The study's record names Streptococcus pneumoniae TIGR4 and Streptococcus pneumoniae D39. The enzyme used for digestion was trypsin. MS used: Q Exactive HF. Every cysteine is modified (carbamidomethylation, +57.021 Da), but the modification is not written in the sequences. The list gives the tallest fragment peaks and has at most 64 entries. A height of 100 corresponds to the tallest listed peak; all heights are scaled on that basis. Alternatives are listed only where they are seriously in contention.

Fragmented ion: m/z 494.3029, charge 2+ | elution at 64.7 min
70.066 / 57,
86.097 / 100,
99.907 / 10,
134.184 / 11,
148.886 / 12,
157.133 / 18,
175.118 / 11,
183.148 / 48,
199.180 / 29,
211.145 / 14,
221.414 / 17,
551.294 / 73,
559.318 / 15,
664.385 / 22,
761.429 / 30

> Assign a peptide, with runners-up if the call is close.
ILPLGGYVR 99%

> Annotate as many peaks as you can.
175.118,y1
551.294,y5
664.385,y6
761.429,y7
199.180,a2
183.148,int LP-CO
211.145,int LP
70.066,immonium P
86.097,immonium L/I

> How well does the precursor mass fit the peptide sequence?
Compared with the calculated m/z (494.3029), the error amounts to -0.1 ppm.

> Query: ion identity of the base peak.
m/z 86.097 is due to immonium L/I, that is, the immonium ion of leucine or isoleucine.